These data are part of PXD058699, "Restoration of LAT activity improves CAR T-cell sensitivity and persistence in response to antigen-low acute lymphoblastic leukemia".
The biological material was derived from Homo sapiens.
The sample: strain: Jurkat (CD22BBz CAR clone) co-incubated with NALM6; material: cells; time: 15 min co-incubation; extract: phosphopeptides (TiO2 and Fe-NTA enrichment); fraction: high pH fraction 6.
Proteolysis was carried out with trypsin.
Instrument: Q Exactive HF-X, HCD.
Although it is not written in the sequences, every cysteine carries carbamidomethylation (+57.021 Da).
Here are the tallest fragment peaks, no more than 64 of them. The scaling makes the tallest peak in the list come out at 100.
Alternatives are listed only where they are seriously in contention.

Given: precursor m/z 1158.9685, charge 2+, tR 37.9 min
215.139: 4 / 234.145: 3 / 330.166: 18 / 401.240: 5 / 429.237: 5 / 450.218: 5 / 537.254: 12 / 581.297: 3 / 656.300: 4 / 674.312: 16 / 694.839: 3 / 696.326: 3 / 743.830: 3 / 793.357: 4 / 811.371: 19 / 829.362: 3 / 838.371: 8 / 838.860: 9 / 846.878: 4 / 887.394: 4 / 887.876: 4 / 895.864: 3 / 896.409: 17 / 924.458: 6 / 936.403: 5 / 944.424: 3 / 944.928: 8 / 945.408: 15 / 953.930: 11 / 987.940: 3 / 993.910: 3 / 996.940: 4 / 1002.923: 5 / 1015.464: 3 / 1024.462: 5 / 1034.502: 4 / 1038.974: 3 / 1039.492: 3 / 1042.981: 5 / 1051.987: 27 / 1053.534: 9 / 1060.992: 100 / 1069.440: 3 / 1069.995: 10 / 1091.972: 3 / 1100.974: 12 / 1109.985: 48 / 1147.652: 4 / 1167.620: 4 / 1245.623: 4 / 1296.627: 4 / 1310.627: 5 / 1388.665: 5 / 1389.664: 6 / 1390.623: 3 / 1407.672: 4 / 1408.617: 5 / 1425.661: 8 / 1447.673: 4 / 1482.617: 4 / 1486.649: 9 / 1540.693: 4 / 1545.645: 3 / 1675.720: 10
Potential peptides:
  TLDVS[+79.9663]T[+79.9663]DEEDKIHHSSESK, 99%
Mods: phosphorylation on S5 and phosphorylation on T6
Formula: C88H143N25O44P2
Calculated monoisotopic mass: 2315.9196 Da
Precursor error: +1.2 ppm
From protein: Intron Large complex component GCFC2 (GCFC2, P16383)
Residues: 92-110
Neutral mass: 2315.922 Da
Stretches of unproven order: T1-L2, S5-T6, E9-K11, S16-E17, S18-K19
Matched peaks: 234.145 is y2, 450.218 is y4, 537.254 is y5, 674.312 is y6, 811.371 is y7, 924.458 is y8, 1296.627 is y11, 1425.661 is y12, 1540.693 is y13, 215.139 is b2, 330.166 is b3, 429.237 is b4, 656.300 is y6-H2O, 793.357 is y7-H2O, 895.864 is y15-H3PO4++, 945.408 is y16-H3PO4++, 1002.923 is y17-H3PO4++, 1545.645 is b13-H3PO4, 401.240 is a4, 1109.985 is prec-H3PO4++